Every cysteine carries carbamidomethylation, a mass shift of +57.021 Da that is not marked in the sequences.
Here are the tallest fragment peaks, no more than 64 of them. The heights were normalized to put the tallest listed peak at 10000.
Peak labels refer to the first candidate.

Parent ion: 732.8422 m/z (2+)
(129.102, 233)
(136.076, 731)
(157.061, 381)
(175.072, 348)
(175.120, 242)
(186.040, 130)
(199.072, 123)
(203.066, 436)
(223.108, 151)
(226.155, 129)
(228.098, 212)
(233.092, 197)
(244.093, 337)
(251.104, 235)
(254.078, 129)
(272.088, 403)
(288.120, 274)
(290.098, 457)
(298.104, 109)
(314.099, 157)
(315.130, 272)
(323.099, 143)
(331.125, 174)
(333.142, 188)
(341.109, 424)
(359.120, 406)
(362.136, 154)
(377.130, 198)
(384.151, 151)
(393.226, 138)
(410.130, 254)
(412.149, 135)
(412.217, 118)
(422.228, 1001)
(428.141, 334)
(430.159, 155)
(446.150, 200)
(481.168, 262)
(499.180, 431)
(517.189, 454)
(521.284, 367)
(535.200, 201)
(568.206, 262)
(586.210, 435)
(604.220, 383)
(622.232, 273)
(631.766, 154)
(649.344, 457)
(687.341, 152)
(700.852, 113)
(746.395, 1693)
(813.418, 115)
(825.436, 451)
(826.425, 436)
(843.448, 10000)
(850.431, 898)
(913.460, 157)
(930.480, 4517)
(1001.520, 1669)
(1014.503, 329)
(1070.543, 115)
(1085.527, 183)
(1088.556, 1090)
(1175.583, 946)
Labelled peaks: 175.072 = a2, 175.120 = y1, 186.040 = b2-17, 203.066 = b2, 272.088 = b3-18, 290.098 = b3, 333.142 = internal SSSA, 359.120 = b4-18, 377.130 = b4, 393.226 = y3, 422.228 = y9(2+), 446.150 = b5-18, 517.189 = b6-18, 521.284 = y5, 535.200 = b6, 604.220 = b7-18, 622.232 = b7, 649.344 = y7, 746.395 = y8, 826.425 = y9-17, 843.448 = y9, 913.460 = y10-17, 930.480 = y10, 1001.520 = y11, 1070.543 = y12-18, 1088.556 = y12, 1175.583 = y13
Proposed peptide: SN(deam)SSSASPPGAGAFAR, probability 95%
Modifications: deamidation on N2; Calculated monoisotopic mass: 1463.6641 Da; Precursor error: +3.9 ppm; Explained intensity: 74%; Bonds covered: 11 of 15; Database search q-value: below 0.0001; Protein match: D-arabinitol 2-dehydrogenase (SMACR_05025, A0A8S9A5H9); Residues: 39-54; Protein's organism: Sordaria macrospora

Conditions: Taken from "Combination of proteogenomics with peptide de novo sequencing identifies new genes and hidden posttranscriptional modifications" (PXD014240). Organism: Sordaria macrospora. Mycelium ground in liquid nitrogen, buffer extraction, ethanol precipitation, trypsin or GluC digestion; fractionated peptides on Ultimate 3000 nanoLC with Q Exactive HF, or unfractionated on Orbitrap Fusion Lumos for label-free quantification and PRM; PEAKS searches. Conditions of this sample: strain: R19027 (wild type); genotype: wild type; genome: PRJNA391581; material: mycelium; time: 7 days; medium: BMM liquid medium; method: trypsin digestion, pH 8. Digestion was done with trypsin.